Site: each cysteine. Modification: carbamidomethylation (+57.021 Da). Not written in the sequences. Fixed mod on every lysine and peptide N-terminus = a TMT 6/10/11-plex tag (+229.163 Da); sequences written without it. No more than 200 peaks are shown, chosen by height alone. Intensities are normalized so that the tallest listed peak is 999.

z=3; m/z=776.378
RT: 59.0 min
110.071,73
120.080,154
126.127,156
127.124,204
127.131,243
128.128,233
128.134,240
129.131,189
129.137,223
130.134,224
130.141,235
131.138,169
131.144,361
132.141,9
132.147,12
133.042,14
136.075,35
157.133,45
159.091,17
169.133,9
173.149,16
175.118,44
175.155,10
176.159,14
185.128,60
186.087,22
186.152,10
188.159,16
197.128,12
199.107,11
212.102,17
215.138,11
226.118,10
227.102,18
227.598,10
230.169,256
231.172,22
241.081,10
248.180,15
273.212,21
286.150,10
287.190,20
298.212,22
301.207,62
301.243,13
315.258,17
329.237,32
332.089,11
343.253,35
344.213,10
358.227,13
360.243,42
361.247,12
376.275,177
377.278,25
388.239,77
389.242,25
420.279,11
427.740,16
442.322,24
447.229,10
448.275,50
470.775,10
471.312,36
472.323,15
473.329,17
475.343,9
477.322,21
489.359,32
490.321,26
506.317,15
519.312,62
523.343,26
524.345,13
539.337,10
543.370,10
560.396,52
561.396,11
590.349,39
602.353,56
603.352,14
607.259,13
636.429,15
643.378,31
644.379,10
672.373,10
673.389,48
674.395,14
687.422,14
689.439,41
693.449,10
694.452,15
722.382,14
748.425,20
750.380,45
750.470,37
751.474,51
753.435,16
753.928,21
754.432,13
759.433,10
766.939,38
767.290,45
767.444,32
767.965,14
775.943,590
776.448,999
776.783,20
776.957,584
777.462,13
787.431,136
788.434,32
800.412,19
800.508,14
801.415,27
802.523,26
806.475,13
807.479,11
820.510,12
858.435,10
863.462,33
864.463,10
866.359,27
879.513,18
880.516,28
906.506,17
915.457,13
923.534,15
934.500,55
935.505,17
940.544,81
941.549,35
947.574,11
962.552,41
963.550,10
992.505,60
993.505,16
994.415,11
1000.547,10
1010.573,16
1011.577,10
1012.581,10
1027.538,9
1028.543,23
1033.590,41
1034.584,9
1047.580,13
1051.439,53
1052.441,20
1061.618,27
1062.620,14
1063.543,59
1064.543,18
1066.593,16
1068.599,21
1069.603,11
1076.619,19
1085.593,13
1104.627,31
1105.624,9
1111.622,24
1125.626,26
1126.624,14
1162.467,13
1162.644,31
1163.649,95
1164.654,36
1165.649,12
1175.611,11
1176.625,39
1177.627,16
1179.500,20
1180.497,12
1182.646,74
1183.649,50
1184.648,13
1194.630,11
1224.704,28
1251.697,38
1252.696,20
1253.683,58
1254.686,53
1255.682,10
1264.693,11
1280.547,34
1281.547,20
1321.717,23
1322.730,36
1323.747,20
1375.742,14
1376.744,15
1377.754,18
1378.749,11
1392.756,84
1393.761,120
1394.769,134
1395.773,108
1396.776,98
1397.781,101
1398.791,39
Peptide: GALMANFLTQGQVCCNGTR - 99%
Modified residues: only the fixed ones
Share of listed intensity explained: 36%
From protein: 4-trimethylaminobutyraldehyde dehydrogenase (Aldh9a1, Q9JLJ2)
Protein's organism: Mus musculus
Measured neutral mass: 2326.112 Da
Residues the ladder does not order: N16-T18
Peak labels: 120.080 imm. F; 126.127 tag reporter; 127.124 tag reporter; 127.131 tag reporter; 128.128 tag reporter; 128.134 tag reporter; 129.131 tag reporter; 129.137 tag reporter; 130.134 tag reporter; 130.141 tag reporter; 131.138 tag reporter; 131.144 tag reporter; 132.141 tag reporter isotope; 132.147 tag reporter isotope; 133.042 imm. C(cam); 175.118 y1; 230.169 tag ion; 231.172 tag ion isotope; 287.190 b1; 358.227 b2; 447.229 y4; 471.312 b3; 602.353 b4; 603.352 b4 isotope; 607.259 y5; 673.389 b5; 674.395 b5 isotope; 759.433 a6; 767.290 y6; 787.431 b6; 788.434 b6 isotope; 866.359 y7; 906.506 a7; 934.500 b7; 935.505 b7 isotope; 994.415 y8; 1047.580 b8; 1051.439 y9; 1052.441 y9 isotope; 1162.467 y10-NH3; 1179.500 y10; 1180.497 y10 isotope; 1280.547 y11; 1281.547 y11 isotope
Probable second peptide in the scan: AFAACLEAIK, charge 2, m/z 776.45; its peaks: 376.275 y1; 448.275 b2; 489.359 y2; 519.312 b3; 560.396 y3; 590.349 b4; 689.439 y4; 750.380 b5; 802.523 y5; 863.462 b6; 962.552 y6; 992.505 b7; 1033.590 y7; 1063.543 b8; 1104.627 y8; 1176.625 b9; 1251.697 y9

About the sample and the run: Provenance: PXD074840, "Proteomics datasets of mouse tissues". The sample is from Mus musculus. Experimental condition: strain: C57BL/6N; sex: male and female mixed in TMT set. Proteolytic enzyme: trypsin. The mass spectrometer used was Orbitrap Exploris 240, with HCD as the fragmentation method.